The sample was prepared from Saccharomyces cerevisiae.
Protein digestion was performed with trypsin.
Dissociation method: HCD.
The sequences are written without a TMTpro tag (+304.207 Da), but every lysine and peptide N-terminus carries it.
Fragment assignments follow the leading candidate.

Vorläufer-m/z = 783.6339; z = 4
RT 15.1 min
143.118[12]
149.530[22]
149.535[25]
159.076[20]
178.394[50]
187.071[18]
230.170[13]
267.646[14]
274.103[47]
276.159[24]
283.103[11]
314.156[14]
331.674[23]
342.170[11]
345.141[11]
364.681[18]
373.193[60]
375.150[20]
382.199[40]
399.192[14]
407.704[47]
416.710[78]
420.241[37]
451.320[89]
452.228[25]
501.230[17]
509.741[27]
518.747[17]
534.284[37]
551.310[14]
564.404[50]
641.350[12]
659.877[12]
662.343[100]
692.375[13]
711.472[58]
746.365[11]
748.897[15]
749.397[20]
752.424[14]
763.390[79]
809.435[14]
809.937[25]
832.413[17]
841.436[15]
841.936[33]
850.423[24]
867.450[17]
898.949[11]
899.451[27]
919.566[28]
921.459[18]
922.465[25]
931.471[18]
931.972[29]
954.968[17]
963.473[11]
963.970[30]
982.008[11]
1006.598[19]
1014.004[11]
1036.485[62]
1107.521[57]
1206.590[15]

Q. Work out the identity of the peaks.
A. y1 at 451.320; y2 at 564.404; y3 at 711.472; y5 at 919.566; y6 at 1006.598; y9++ at 641.350; y11++ at 748.897; y13++ at 841.436; y14++ at 898.949; y15++ at 963.473; b1 at 420.241; b2 at 534.284; b3 at 662.343; b4 at 763.390; b5 at 850.423; b6 at 921.459; b7 at 1036.485; b8 at 1107.521; b9 at 1206.590; y13-CH4SO++ at 809.435; y15-CH4SO++ at 931.471; b4-NH3 at 746.365; b5-H2O at 832.413; int(SA) at 159.076; int(AD) at 187.071; int(SAD) at 274.103; int(SADA) at 345.141; int(TSAD) at 375.150; y11++ 13C at 749.397; y13-CH4SO++ 13C at 809.937; y15-CH4SO++ 13C at 931.972

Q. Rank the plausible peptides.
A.
  DNQTSADAVEDGQNTGAM(+15.99)SHAFIK - 99%